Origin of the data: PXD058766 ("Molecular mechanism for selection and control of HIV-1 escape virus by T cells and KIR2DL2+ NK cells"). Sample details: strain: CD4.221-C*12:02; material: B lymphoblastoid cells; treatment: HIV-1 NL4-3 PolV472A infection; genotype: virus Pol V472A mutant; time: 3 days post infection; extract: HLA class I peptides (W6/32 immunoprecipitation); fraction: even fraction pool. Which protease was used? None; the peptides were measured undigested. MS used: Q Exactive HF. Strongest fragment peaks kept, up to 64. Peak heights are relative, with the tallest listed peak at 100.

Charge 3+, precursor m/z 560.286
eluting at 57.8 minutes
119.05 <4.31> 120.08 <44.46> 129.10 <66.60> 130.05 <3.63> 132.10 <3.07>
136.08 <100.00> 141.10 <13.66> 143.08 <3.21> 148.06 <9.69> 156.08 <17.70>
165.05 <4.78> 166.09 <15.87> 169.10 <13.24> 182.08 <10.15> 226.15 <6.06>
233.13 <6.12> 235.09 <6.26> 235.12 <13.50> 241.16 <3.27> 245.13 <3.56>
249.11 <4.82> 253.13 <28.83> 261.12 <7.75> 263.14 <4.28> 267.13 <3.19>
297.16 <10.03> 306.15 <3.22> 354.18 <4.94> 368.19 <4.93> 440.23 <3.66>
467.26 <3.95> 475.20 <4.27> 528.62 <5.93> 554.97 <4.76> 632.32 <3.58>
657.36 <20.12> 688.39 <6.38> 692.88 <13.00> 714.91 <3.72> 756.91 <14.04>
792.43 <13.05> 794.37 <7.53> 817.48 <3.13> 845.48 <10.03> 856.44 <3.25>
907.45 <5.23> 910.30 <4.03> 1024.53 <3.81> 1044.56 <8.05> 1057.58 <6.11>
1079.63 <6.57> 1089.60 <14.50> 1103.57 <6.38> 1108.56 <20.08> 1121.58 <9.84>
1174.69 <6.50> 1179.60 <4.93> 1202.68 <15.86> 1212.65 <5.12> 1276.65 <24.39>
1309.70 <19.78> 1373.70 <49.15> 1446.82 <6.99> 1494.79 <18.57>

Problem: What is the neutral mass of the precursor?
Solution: In daltons, 1677.836, from (m/z − 1.00728) × 3.

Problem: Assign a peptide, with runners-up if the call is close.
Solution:
  AAYPPAPFM(ox)HILTPH: 99%

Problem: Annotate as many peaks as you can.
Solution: y1 +H at 156.08, y2 +P at 253.13, y3 +T at 354.18, y4 +L at 467.26, y9 at 1108.56, y10 +A at 1179.60, y11 +P at 1276.65, y12 +P at 1373.70, b2 +AA at 143.08, b3 +Y at 306.15, y2-H2O at 235.12, y9-CH4SO at 1044.56, y11-CH4SO at 1212.65, y12-CH4SO at 1309.70, immonium F at 120.08, immonium Y at 136.08
Further peaks fit a co-eluting peptide: PAQAPKRTQAPTKASE [z=3] - y1 at 148.06, b2 at 169.10, y2 at 235.09, b3 at 297.16, b4 at 368.19, y6 at 632.32, b14 at 1446.82